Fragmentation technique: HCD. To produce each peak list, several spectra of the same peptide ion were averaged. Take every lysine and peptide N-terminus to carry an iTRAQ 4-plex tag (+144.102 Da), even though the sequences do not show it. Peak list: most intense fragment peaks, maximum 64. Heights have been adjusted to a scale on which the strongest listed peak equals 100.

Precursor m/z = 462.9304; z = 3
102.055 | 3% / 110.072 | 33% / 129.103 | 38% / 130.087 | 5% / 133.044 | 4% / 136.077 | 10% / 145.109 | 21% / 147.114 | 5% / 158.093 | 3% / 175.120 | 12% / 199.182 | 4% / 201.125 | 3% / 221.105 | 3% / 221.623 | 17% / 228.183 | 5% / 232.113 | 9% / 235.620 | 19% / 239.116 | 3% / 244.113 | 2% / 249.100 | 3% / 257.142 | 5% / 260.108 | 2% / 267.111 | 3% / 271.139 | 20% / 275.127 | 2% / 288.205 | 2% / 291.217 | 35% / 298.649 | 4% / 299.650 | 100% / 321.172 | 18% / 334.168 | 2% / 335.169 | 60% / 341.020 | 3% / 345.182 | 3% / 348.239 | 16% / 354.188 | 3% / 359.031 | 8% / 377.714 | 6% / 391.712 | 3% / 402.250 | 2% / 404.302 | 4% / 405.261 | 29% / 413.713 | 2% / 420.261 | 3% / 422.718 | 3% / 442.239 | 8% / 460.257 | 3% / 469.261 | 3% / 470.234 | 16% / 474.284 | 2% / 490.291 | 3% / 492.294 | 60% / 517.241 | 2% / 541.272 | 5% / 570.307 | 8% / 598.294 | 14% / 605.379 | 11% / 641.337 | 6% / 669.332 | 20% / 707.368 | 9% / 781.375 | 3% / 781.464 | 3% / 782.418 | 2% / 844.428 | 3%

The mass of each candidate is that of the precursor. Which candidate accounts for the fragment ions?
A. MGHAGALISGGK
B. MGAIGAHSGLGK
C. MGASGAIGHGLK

Select A (MGHAGALISGGK). Counting the matched b and y ions gives 15 for A, 6 for B and 4 for C.

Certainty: firm, 99%
Peak identities: 110.07 = H immonium | 145.11 = whole tag | 201.13 = int. IS | 235.62 = b3++ | 271.14 = b4++ | 291.22 = y1+ | 299.65 = b5++ | 335.17 = b6++ | 348.24 = y2+ | 391.71 = b7++ | 405.26 = y3+ | 442.24 = a3+ | 470.23 = b3+ | 474.28 = y4-H2O+ | 492.29 = y4+ | 541.27 = b4+ | 570.31 = a5+ | 598.29 = b5+ | 605.38 = y5+ | 641.34 = a6+ | 669.33 = b6+ | 782.42 = b7+